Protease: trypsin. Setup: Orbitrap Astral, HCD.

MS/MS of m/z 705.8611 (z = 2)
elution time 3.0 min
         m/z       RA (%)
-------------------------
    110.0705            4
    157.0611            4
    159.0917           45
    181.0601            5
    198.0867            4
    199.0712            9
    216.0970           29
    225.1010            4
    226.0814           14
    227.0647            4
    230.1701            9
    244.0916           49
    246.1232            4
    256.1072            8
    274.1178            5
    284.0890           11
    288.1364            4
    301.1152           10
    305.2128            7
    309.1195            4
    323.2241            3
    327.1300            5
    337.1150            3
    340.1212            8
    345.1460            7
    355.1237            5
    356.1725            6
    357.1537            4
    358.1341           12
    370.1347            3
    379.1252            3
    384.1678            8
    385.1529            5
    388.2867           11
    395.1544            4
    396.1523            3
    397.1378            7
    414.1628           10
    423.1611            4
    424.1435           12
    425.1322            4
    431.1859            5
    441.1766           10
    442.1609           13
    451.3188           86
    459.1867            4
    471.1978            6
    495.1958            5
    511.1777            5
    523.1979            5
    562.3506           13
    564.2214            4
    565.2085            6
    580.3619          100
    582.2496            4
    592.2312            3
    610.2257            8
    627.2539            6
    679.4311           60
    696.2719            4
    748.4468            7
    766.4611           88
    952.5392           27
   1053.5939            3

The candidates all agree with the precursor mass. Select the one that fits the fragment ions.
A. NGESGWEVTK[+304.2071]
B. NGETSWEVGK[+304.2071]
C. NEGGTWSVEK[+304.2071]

Answer: C

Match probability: 99%
Assignments:
580.36 y2+
766.46 y4+
451.32 y1+
679.43 y3+
244.09 b2+
159.09 Imm-W
216.10 a2+
952.54 y5+
226.08 b2-H2O+
442.16 b5-NH3+
562.35 y2-H2O+
358.13 b4+
284.09 b3-NH3+
301.12 b3+
441.18 b5-H2O+
256.11 int(WS-H2O)
340.12 b4-H2O+
748.45 y4-H2O+
305.21 cleaved tag
627.25 b6-H2O+
274.12 int(WS)
431.19 a5+
459.19 b5+
288.14 int(TW)
227.06 b2-NH3+
246.12 int(WS-CO)
1053.59 y6+